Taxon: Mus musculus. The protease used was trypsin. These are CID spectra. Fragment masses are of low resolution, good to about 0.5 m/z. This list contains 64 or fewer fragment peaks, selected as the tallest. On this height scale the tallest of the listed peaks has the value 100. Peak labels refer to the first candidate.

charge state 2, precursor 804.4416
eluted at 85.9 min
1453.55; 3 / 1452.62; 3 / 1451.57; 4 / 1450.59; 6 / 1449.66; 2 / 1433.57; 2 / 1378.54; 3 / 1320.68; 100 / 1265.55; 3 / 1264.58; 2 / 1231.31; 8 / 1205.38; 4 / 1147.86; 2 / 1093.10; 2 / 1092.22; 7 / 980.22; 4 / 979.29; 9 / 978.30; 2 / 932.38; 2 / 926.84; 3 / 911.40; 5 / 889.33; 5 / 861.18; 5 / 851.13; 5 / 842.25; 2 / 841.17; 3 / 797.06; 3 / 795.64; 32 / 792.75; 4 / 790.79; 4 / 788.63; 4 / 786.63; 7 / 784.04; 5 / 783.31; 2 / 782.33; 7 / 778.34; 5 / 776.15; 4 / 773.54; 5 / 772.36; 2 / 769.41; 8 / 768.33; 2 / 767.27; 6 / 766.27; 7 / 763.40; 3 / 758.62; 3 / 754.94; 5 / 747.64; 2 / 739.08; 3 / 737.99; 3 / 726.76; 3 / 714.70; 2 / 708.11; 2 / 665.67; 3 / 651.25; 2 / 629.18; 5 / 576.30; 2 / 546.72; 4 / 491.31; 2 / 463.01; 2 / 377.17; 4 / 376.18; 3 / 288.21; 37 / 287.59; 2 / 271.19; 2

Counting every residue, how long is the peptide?
11 amino acid residues.

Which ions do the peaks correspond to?
288.21 is y2 +LR, 629.18 is y5 +ILD, 1231.31 is y10, 377.17 is b1 +[TMT6plex]-F, 651.25 is b3 +NC[Carbamidomethyl], 737.99 is b4 +S, 851.13 is b5 +L, 979.29 is b6 +Q, 1092.22 is b7 +I, 1205.38 is b8 +L, 1320.68 is b9 +D, 1433.57 is b10 +L, 463.01 is a2, 795.64 is precursor-18^2, 980.22 is b6+i, 1093.10 is b7+i

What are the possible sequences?
[TMT6plex]-FNC[Carbamidomethyl]SLQILDLR (0.99)

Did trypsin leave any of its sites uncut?
There are none.

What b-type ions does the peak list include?
b1, b3, b4, b5, b6, b7, b8, b9 and b10.

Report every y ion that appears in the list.
y2, y5 and y10.